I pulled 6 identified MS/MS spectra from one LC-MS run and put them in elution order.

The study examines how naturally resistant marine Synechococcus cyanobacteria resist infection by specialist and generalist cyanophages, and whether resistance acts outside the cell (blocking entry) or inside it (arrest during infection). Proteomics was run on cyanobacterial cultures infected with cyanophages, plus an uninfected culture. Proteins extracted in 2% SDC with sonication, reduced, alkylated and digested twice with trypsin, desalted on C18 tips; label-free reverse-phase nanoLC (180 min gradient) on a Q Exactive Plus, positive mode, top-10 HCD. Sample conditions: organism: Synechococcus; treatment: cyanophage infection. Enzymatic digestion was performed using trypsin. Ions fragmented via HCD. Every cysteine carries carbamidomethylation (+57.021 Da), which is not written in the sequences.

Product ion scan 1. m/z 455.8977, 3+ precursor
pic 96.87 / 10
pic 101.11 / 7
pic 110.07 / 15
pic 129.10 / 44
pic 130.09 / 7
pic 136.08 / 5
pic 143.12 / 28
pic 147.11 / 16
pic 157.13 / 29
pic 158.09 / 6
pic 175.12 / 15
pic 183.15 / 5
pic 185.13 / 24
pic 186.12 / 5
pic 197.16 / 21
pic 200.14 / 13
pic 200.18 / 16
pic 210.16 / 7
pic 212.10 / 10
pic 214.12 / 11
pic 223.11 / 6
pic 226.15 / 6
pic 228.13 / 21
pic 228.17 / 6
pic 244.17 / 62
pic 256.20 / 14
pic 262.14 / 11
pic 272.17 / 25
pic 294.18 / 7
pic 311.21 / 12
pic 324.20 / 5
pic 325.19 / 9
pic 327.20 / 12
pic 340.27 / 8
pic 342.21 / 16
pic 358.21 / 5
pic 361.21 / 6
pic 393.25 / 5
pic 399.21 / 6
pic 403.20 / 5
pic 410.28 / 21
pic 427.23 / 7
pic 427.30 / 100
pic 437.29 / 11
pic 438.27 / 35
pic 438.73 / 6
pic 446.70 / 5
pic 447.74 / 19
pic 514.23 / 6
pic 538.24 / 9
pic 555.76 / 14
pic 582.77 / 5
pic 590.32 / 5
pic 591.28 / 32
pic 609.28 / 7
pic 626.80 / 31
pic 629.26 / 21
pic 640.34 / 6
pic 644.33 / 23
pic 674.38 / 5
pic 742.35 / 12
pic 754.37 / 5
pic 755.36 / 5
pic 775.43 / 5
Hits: {"IAAGSGHQPADVDK": "confident"}
Modified residues: none
Mass error: +2.1 ppm
What each peak is:
129.10 → y1-H2O
591.28 → y12^2
626.80 → y13^2
157.13 → a2
185.13 → b2
644.33 → y6
147.11 → y1
110.07 → immonium H
555.76 → y11^2
262.14 → y2
101.11 → immonium K
130.09 → y1-NH3
361.21 → y3
228.17 → a3
755.36 → y7-NH3
582.77 → y12-NH3^2
754.37 → y7-H2O

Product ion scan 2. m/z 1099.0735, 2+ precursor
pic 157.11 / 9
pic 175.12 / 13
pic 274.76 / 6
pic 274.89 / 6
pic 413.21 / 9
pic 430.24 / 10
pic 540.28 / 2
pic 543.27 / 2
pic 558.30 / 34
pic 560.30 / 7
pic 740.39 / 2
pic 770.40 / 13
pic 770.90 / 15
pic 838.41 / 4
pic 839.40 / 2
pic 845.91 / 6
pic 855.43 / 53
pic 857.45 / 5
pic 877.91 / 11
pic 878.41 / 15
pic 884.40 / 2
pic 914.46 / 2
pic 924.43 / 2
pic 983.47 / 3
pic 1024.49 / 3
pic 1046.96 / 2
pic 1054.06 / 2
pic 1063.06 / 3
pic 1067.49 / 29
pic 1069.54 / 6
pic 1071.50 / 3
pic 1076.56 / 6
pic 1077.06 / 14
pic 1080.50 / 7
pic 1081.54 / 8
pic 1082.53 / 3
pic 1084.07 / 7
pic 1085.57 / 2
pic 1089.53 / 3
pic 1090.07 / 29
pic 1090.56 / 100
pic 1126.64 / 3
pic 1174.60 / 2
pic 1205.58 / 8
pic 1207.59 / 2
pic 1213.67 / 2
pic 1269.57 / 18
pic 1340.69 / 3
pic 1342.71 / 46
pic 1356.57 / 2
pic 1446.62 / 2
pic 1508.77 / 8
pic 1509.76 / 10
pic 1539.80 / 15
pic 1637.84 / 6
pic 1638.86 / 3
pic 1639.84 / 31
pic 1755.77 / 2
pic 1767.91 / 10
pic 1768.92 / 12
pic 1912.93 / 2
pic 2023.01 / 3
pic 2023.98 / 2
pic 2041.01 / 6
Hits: {"RQFQPTVAVVSEPAEQPASR": "confident"}
Modified residues: none
Mass error: +1.7 ppm
What each peak is:
1090.56 → parent-NH3^2
855.43 → y8
1342.71 → b12
558.30 → y5
1639.84 → b15
1090.07 → parent-H2O^2
770.90 → y15^2
175.12 → y1
1768.92 → b16 13C
430.24 → y4
1767.91 → b16
413.21 → y4-NH3
157.11 → y1-H2O
560.30 → b4
1637.84 → y16
2041.01 → y19
857.45 → b7
838.41 → y8-NH3
2023.01 → b19
1340.69 → y13
1071.50 → y10
1126.64 → b10
1213.67 → b11
2023.98 → y19-NH3
543.27 → b4-NH3
540.28 → y5-H2O
740.39 → b6-H2O

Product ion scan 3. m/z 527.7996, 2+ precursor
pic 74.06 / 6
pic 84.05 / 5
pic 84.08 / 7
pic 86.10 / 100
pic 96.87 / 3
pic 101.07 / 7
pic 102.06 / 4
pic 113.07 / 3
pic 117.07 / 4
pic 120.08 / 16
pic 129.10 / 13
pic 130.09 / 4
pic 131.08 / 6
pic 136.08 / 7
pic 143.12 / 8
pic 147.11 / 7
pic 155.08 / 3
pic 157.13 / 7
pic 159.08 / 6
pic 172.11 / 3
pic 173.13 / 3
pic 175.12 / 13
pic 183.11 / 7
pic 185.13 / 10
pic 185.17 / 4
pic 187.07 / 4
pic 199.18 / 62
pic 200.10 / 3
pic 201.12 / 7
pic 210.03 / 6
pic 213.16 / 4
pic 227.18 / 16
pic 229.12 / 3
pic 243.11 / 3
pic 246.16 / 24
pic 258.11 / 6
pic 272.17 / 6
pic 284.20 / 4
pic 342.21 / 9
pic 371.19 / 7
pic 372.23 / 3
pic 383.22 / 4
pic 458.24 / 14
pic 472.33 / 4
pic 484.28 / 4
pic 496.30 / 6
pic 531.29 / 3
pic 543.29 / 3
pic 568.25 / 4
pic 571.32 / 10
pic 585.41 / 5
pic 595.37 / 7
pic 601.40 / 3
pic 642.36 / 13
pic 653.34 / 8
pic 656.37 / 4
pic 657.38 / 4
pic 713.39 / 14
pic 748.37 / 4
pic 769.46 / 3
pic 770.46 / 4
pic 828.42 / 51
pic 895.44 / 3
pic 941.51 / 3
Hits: {"LIDAALPDAR": "confident"}
Modified residues: none
Mass error: +2.6 ppm
What each peak is:
86.10 → immonium L/I
199.18 → a2
828.42 → y8
246.16 → y2
227.18 → b2
713.39 → y7
458.24 → y4
642.36 → y6
175.12 → y1
185.13 → internal-AL
571.32 → y5
342.21 → b3
371.19 → internal-IDAA
201.12 → internal-ID-CO
157.13 → internal-AL-CO
159.08 → internal-DA-CO
258.11 → internal-DAA
187.07 → internal-DA
484.28 → b5
229.12 → internal-ID
941.51 → y9

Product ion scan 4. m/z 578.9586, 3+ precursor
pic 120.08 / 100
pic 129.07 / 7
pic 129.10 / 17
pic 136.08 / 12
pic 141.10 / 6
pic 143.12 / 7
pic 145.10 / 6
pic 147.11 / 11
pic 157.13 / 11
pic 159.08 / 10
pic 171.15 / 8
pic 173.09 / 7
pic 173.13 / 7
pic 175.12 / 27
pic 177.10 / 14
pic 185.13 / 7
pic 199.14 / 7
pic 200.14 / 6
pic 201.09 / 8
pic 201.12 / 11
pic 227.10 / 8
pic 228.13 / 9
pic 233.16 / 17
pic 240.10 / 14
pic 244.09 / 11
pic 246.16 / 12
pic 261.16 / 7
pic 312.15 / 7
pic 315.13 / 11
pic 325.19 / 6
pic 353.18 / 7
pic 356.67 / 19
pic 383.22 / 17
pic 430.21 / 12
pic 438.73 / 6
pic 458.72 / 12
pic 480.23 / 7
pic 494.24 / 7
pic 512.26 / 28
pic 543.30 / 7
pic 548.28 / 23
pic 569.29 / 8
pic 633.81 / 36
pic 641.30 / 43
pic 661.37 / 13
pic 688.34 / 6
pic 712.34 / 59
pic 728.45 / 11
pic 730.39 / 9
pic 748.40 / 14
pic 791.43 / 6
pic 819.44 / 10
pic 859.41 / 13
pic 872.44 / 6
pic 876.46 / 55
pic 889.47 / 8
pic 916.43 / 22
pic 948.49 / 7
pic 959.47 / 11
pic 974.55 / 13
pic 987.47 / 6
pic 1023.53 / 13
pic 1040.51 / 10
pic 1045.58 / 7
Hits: {"YRDLLSAGFAEEHAR": "confident"}
Modified residues: none
Mass error: +3.1 ppm
What each peak is:
120.08 → immonium F
712.34 → y6
876.46 → b8
641.30 → y5
512.26 → y4
175.12 → y1
548.28 → b4
916.43 → y8
356.67 → y6^2
383.22 → y3
748.40 → b6
661.37 → b5
859.41 → y7
1023.53 → b9
458.72 → y8^2
246.16 → y2
136.08 → immonium Y
430.21 → y7^2
201.12 → internal-LS
819.44 → b7
159.08 → internal-SA
730.39 → b6-H2O
201.09 → internal-AE
173.09 → internal-AE-CO
129.07 → internal-AG
494.24 → y9^2
312.15 → y5-H2O^2
173.13 → internal-LS-CO
438.73 → b8^2
987.47 → y9

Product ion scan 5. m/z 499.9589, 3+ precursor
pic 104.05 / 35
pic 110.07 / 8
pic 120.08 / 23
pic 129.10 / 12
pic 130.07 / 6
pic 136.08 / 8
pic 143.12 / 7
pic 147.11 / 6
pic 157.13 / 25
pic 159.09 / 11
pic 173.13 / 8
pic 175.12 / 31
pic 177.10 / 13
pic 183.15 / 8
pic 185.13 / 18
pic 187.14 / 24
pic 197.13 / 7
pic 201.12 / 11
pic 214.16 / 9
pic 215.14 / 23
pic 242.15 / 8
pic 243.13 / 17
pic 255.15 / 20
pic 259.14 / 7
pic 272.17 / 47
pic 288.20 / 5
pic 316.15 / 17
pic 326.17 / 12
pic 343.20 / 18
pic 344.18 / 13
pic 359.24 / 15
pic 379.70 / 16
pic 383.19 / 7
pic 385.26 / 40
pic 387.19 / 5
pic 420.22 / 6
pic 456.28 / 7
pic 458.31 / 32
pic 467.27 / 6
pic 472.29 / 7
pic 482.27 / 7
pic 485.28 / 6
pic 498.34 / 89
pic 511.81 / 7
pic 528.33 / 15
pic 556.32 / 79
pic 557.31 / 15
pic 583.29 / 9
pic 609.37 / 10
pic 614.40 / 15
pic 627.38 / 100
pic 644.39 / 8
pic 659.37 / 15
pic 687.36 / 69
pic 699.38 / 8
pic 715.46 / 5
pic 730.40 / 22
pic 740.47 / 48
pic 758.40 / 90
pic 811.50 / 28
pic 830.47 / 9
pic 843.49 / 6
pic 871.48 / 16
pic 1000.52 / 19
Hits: {"RGALSAMALELLPR": "confident"}
Modified residues: none
Mass error: +3.4 ppm
What each peak is:
627.38 → y5
758.40 → b8
498.34 → y4
556.32 → b6
687.36 → b7
740.47 → y6
272.17 → y2
385.26 → y3
104.05 → immonium M
175.12 → y1
811.50 → y7
157.13 → internal-AL-CO
215.14 → internal-LE-CO
730.40 → a8
255.15 → y2-NH3
1000.52 → b10
343.20 → internal-ALSA
185.13 → internal-AL
243.13 → internal-LE
871.48 → b9
379.70 → b8^2
659.37 → a7
528.33 → a6
344.18 → b7^2
201.12 → internal-LS
609.37 → y5-H2O
242.15 → internal-GAL
173.13 → internal-LS-CO
485.28 → b5
843.49 → a9
467.27 → b5-H2O

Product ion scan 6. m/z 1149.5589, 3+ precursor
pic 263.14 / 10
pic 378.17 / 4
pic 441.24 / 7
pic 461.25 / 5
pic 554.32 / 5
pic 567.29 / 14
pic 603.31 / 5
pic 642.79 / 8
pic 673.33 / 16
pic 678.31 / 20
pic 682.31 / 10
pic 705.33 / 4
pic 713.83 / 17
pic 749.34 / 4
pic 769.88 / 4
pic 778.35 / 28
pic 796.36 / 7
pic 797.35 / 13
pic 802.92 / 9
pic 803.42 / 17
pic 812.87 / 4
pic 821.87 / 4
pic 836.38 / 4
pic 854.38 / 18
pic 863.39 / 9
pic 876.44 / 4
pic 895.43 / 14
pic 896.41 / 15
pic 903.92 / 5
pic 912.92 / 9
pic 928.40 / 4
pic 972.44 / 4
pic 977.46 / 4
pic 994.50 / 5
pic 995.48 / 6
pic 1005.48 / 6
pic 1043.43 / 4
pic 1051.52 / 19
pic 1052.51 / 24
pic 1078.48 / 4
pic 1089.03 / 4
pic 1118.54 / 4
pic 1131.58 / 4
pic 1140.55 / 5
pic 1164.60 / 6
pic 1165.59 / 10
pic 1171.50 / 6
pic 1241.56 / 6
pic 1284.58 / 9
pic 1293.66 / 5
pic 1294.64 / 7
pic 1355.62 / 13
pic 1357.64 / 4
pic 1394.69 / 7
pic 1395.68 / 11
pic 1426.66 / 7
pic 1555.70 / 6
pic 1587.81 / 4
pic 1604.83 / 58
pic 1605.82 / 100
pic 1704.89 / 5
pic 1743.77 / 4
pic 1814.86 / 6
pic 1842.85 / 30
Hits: {"AECRPQWDQLAAESTVPITELGVVNDGSTFR": "confident"}
Modified residues: only the fixed ones
Mass error: -0.7 ppm
What each peak is:
1604.83 → y15
1842.85 → b16
778.35 → b13^2
678.31 → b11^2
1051.52 → y10
713.83 → b12^2
895.43 → y8
567.29 → y5
1355.62 → b11
1395.68 → y13 13C
682.31 → y6
1284.58 → b10
912.92 → b16-H2O^2
863.39 → b15-H2O^2
802.92 → y15^2
642.79 → b10^2
1426.66 → b12
796.36 → y7
1394.69 → y13
441.24 → internal-PITE
1164.60 → y11
1171.50 → b9
1555.70 → b13
1293.66 → y12
994.50 → y9
928.40 → b7
1043.43 → b8
1587.81 → y15-NH3
812.87 → b14-H2O^2
821.87 → b14^2
977.46 → y9-NH3
1743.77 → b15